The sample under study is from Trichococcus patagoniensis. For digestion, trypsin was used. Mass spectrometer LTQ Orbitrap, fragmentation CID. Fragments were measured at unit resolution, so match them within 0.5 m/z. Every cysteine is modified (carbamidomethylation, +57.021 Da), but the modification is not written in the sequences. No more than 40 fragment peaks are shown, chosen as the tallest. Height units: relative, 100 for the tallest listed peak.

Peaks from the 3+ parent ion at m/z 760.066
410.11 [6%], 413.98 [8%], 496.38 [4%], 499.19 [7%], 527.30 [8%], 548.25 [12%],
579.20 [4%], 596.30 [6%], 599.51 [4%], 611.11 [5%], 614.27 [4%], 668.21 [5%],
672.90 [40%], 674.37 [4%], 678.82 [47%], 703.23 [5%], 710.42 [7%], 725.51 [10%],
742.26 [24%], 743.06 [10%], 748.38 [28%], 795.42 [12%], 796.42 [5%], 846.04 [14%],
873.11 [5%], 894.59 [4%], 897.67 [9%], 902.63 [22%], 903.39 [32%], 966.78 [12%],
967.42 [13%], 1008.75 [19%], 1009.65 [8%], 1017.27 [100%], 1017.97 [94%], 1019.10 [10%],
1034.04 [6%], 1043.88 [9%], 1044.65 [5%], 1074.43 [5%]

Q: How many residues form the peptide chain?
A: 21 residues in total.

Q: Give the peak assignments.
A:
- y4, 496.38
- y11^2+, 579.20
- y6, 668.21
- y19-H2O^3+, 672.90
- y19^3+, 678.82
- y13^2+, 703.23
- b7-H2O, 742.26
- y15^2+, 795.42
- y16^2+, 846.04
- y9, 897.67
- y17^2+, 903.39
- y18^2+, 967.42
- y19-H2O^2+, 1008.75
- y19^2+, 1017.27
- b20-H2O^2+ or b20-NH3^2+, 1043.88

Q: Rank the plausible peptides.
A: MITQNTALFTIFGATGDLAHR, confident

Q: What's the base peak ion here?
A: The ion at m/z 1017.27 is y19^2+, corresponding to the last 19 residues (TQNTALFTIFGATGDLAHR), charge 2+.

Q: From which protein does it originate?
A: Glucose-6-phosphate 1-dehydrogenase (zwf, A0A2T5ILC9), residues 1 to 21.

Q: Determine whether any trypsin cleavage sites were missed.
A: Zero missed sites.

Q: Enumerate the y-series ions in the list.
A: y4, y6, y9, y11, y13, y15, y16, y17, y18 and y19.